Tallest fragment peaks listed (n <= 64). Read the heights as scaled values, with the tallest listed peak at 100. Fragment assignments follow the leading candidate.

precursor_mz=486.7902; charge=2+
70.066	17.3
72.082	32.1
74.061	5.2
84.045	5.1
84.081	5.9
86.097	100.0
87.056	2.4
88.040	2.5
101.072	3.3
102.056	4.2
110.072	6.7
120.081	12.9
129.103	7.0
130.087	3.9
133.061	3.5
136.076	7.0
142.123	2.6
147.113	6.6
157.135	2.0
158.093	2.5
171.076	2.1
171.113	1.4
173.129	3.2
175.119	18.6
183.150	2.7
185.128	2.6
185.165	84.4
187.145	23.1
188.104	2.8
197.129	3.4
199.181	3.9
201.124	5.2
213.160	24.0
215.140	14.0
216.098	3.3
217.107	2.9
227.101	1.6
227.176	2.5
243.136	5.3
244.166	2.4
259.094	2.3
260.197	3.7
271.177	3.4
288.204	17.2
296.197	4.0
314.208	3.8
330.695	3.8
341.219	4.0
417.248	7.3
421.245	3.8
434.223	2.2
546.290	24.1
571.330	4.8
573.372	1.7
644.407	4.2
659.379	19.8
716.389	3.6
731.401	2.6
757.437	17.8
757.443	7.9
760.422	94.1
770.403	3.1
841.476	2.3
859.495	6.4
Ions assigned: 175.119 is y(1); 288.204 is y(2); 417.248 is y(3); 546.290 is y(4); 659.379 is y(5); 760.422 is y(6); 859.495 is y(7); 213.160 is b(2); 314.208 is b(3); 158.093 is y(1)-NH3; 271.177 is y(2)-NH3; 841.476 is y(7)-H2O; 421.245 is y(7)-H2O++; 296.197 is b(3)-H2O; 185.165 is a(2); 173.129 is VT-CO internal; 187.145 is TL-CO internal; 197.129 is TL-H2O internal; 201.124 is VT internal; 215.140 is TL internal; 243.136 is LE internal; 259.094 is EE internal; 72.082 is imm V; 74.061 is imm T; 84.045 is imm E-H2O; 86.097 is imm L/I; 102.056 is imm E
Candidate sequences:
* LVTLEELR [99%]
Modifications: none | Calculated mass: 971.5651 Da | Error: +0.7 ppm | Backbone bonds with an ion: 7 of 7 | Protein: Nitrate reductase [NADPH] (SMACR_01692, A0A8S9A6W3) | Protein's organism: Sordaria macrospora | Order not fixed by the main ion series: none

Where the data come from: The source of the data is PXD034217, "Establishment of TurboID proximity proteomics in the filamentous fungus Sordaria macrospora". Taxonomy: Sordaria macrospora. Sample details: material: mycelium; medium: Sordaria Westergaard's medium with 50 nM biotin and 40 mg/L arginine; time: 4 days growth; treatment: biotin boost 10 µM, 30 min; extract: biotin affinity purification (Strep-Tactin). The digesting enzyme was trypsin. Measurements were performed with Q Exactive HF as the instrument. Fragment m/z values are singly charged equivalents where a charge could be assigned, and as recorded otherwise.